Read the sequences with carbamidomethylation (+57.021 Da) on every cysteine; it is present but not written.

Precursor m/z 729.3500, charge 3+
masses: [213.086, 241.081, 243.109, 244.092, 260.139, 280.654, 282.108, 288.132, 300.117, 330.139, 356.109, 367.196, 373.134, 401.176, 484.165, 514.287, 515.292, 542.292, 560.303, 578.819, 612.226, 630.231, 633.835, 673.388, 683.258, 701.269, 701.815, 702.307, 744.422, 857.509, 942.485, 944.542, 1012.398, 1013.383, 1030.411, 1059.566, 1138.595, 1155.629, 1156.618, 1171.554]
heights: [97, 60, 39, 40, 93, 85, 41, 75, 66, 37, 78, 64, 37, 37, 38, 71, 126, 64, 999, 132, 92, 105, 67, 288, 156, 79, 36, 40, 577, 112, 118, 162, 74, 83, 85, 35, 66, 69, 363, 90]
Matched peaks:
- y6, 560.303
- y6 2+, 280.654
- y7 +L, 673.388
- y8 +A, 744.422
- y9 +I, 857.509
- y10 +S, 944.542
- y11 +N(+0.98), 1059.566
- y12 +P, 1156.618
- y12 2+, 578.819
- b5, 630.231
- b6 +A, 701.269
- b9 +SNQ, 1030.411
- y6-H2O, 542.292
- y12-H2O, 1138.595
- y13-H2O 2+, 633.835
- b2-H2O, 241.081
- b3-H2O, 356.109
- b4-H2O, 484.165
- b5-H2O, 612.226
- b6-H2O, 683.258
- b9-H2O, 1012.398
- b9-NH3, 1013.383
- PN(+0.98) internal, 213.086
- NQ internal, 243.109
- DQ internal, 244.092
- PN(+0.98)S-H2O internal, 282.108
- PN(+0.98)S internal, 300.117
- SNQ internal, 330.139
- EDQ internal, 373.134
- QASN internal, 401.176
Sequence: EEDQQASNQPN(+0.98)SIALPGTSAK (probable, 85%)
Modified residues: deamidation on N11 | Formula: C89H144N26O38 | Source protein: Developmental pluripotency-associated protein 4 (DPPA4, Q7L190) | Measured neutral mass: 2185.028 Da | Stretches of unproven order: E1-Q5, S7-Q9, P16-K21

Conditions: The sample originates from Homo sapiens. The sample was digested using trypsin. Method used for fragmentation: HCD.